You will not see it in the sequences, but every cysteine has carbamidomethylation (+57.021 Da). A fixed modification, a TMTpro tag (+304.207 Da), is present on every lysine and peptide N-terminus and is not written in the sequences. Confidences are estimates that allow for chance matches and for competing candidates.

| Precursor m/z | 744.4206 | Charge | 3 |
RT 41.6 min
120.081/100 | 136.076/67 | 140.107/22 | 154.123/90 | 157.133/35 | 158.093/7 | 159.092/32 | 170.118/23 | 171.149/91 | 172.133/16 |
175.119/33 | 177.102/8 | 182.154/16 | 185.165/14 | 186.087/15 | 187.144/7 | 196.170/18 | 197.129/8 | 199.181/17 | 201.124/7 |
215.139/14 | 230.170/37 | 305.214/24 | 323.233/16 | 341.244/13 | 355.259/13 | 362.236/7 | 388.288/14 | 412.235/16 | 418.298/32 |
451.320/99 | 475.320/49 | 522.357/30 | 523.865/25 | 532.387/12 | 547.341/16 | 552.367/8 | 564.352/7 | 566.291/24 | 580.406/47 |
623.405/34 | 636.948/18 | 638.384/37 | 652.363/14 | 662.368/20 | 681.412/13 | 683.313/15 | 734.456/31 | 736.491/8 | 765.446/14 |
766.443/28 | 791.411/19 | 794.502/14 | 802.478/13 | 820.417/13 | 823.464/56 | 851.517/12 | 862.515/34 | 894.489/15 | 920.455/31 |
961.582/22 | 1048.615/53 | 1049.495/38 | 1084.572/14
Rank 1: GLYQGFNVSVQGIIIYR
Probability correct: 99%
Elemental formula: C98[13C]7H164N24[15N]2O27; Matched intensity: 34%; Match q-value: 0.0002; From protein: ADP/ATP translocase 2 (Slc25a5, P51881); Species: Mus musculus; Stretches of unproven order: F6-N7, G12-I13, I14-Y16
Fragment annotation:
  120.081 Imm-F
  136.076 Imm-Y
  158.093 y1-NH3
  175.119 y1
  305.214 tag ion
  362.236 b1
  475.320 b2
  564.352 y4
  638.384 b3
  734.456 y6
  766.443 b4
  823.464 b5
  862.515 y7
  961.582 y8
  1048.615 y9
  1084.572 b7

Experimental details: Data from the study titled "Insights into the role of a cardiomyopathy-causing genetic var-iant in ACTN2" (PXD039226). Material from Mus musculus was analysed. E15.5 ventricular samples prepared and TMTpro 16-plex labelled with the EasyPep mini MS sample prep kit; LC-MS/MS on a Q Exactive HF; Proteome Discoverer 2.2 search against UniProt at 5% FDR. Conditions of this sample: strain: C57BL/6J; material: embryonic heart ventricle; time: embryonic day 15.5; multiplexed genotypes: wild type and homozygous Actn2 p.Met228Thr (6 each). Proteins were proteolysed with trypsin. The instrument used was Q Exactive HF.